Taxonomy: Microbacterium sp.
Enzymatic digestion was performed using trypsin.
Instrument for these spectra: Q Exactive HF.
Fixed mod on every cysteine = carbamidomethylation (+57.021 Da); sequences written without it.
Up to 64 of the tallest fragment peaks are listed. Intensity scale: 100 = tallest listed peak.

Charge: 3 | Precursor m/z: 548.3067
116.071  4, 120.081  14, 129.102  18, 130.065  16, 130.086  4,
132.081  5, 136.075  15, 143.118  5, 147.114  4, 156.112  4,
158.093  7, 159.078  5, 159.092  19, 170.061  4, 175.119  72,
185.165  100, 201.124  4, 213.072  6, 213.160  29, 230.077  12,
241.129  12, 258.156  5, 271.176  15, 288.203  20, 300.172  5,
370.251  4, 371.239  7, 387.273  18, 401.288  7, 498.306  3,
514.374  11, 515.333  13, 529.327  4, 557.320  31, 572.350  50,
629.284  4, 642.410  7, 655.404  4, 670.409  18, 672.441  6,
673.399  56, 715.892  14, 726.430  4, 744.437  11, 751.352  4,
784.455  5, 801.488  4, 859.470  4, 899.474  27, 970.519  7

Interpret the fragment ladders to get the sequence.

Precursor at m/z 548.3067 and 3+, hence neutral mass 1641.898 Da.

y ladder, starting at 19.018 for water plus a proton, read from the C-terminus:
y1 175.119: +156.101 = R
y2 288.203: +113.084 = L/I
y3 387.273: +99.070 = V
y4 515.333: +128.060 = Q
y5 572.350: +57.017 = G
y6 673.399: +101.049 = T
y7 744.437: +71.038 = A
y8 859.470: +115.033 = D
Remaining mass between the last y ion and MH+: 783.44 = an unread stretch

b ladder as read from the N-terminus, with a proton (1.007) as the base:
b2 258.156: +257.149 = a gap that fits E + K, or R + T (order open)
b3 371.239: +113.083 = L/I
b4 557.320: +186.081 = W
b5 670.409: +113.089 = L/I
b6 784.455: +114.046 = N
b7 899.474: +115.019 = D
b8 970.519: +71.045 = A

Combined: [257.149 Da]LWLNDATGQVLR. These steps give only the mass of each gap. L = Leu or Ile.

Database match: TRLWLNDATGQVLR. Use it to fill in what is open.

Gap 257.149 -> TR (257.149)
The peptide's calculated mass is 1641.895 Da.

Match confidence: firm
Fragment matches:
158.093 y1-NH3
159.078 internal-TG
159.092 Imm-W
175.119 y1
230.077 internal-ND
241.129 b2-NH3
258.156 b2
271.176 y2-NH3
288.203 y2
300.172 internal-LW
370.251 y3-NH3
371.239 b3
387.273 y3
498.306 y4-NH3
515.333 y4
529.327 a4
557.320 b4
572.350 y5
642.410 a5
670.409 b5
673.399 y6
726.430 y7-H2O
744.437 y7
784.455 b6
859.470 y8
899.474 b7
970.519 b8
Apparently also in the isolation window: LVIERDDEGTLILR (3+), giving b2 213.160, y3 401.288, y4 514.374, y6 672.441, y7 801.488